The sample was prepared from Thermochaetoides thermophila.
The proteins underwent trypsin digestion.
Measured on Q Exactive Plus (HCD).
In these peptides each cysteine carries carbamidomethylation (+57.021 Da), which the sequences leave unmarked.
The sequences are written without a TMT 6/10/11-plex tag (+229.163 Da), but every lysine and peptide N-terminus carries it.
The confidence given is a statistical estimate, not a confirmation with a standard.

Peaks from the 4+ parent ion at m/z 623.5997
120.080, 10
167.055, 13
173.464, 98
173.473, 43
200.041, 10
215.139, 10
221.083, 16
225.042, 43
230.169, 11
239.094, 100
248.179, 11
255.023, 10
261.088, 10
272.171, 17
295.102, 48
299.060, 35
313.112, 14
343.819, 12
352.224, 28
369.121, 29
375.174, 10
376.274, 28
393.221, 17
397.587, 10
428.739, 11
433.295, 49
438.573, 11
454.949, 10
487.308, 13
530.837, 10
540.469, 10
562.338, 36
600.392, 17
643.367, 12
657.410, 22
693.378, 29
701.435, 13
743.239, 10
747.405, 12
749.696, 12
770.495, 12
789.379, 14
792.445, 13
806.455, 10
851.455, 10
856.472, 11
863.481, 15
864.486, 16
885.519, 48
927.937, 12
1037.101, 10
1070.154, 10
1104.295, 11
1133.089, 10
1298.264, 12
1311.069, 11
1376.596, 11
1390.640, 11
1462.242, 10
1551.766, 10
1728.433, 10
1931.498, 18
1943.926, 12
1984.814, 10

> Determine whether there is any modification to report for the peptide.
Nope.

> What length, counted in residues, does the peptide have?
It has 21 residues.

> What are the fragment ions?
y(1) +K 376.274, y(2) +G 433.295, y(3) +E 562.338, y(4) +M 693.378, y(5) +V 792.445, y(6) +A 863.481, b(3) +GTV 487.308, b(4) +I 600.392, b(5) +G 657.410, b(6) +I 770.495, b(7) +D 885.519, tag ion 230.169, y(6) isotope 864.486

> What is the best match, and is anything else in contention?
GTVIGIDLGTTNSAVAVMEGK
Assignment confidence: high

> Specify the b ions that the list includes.
b3, b4, b5, b6 and b7.

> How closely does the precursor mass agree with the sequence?
Calculation gives m/z 623.6015, hence an error of -2.9 ppm.

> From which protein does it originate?
Iron-sulfur cluster biogenesis chaperone, mitochondrial (CTHT_0033740, G0S5V3, Chaetomium thermophilum), residues 41 to 61.

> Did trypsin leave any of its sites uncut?
Missed cleavages: none.